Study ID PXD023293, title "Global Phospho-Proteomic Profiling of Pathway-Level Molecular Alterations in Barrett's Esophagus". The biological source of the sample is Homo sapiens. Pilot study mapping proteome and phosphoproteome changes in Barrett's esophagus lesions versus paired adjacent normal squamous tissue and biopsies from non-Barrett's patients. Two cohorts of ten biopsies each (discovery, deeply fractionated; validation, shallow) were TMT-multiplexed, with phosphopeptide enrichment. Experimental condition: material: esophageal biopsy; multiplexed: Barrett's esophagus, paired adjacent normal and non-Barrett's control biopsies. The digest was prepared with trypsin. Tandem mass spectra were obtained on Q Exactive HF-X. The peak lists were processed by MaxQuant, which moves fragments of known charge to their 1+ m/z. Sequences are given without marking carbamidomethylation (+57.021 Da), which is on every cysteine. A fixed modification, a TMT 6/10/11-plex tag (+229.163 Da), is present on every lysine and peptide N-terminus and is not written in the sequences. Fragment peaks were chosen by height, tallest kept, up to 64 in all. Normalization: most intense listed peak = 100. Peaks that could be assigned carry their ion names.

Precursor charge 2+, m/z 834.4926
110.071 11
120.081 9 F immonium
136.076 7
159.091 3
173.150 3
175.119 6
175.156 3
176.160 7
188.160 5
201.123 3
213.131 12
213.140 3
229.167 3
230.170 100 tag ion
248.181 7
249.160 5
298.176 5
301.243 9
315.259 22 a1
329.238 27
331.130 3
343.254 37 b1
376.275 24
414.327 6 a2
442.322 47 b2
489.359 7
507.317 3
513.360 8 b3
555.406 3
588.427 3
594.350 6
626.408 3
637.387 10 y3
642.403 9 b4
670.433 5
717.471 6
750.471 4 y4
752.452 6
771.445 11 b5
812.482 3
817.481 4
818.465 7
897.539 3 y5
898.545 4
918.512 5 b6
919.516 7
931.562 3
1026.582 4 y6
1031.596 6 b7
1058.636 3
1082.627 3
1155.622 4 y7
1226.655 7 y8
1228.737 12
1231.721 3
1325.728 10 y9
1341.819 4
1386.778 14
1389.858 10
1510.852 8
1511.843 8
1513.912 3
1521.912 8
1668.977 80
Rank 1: IVAEEFLKNF
Assignment confidence: 99%
PTMs: only the fixed ones
Chemical formula: C74[13C]8H128N14[15N]2O20
Mass error: +0.4 ppm
Share of listed intensity explained: 45%
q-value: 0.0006
Protein match: Actin-related protein 2/3 complex subunit 4 (ARPC4, P59998)
Order not fixed by the main ion series: K8-F10